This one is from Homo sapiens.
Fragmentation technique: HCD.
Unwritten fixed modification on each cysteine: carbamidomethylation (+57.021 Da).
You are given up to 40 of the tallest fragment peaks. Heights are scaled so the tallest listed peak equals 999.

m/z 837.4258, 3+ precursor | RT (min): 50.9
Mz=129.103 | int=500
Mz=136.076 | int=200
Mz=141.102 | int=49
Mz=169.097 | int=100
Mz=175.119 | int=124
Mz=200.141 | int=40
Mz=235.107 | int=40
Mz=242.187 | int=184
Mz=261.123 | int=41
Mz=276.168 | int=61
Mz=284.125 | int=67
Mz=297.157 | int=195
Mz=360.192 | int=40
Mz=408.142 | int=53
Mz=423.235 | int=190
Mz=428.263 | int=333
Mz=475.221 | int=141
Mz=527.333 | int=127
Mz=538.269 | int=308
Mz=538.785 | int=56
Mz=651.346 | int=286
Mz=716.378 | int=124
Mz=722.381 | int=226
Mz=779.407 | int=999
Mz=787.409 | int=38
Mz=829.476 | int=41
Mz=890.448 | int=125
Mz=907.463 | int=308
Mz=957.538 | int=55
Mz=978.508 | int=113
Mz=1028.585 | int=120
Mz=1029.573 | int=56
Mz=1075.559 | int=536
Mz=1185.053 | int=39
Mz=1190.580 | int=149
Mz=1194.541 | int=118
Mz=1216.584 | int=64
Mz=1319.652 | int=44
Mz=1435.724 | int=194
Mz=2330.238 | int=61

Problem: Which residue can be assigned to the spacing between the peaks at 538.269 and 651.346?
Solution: Between the peaks lies a gap of 113.077, matching leucine or isoleucine (L/I), for which the residue mass is 113.084.

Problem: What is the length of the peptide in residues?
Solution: The peptide is 22 residues long.

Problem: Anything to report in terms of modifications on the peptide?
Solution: No, none to report.

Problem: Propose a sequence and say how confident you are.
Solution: LKPYVDLQAYEDPAQGALDFTR - confident, 98%

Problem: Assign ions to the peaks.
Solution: 779.407 (y7); 1075.559 (y10); 907.463 (y8); 538.269 (y4); 651.346 (y5); 722.381 (y6); 136.076 (imm Y); 297.157 (int(PAQ)); 1435.724 (b12); 423.235 (y3); 242.187 (b2); 1190.580 (y11); 475.221 (int(PYVD)); 890.448 (y8-NH3); 175.119 (y1); 1028.585 (b9); 978.508 (y9); 169.097 (int(PA)); 284.125 (int(DPA)); 276.168 (y2); 957.538 (b8); 408.142 (int(YED)); 141.102 (int(PA-CO)); 261.123 (y4-NH3++); 829.476 (b7); 235.107 (int(AY)); 360.192 (int(PYV))

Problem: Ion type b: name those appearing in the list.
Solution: b2, b7, b8, b9 and b12.

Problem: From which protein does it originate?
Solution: Ephrin type-A receptor 1 (EPHA1, P21709), residues 596 to 617.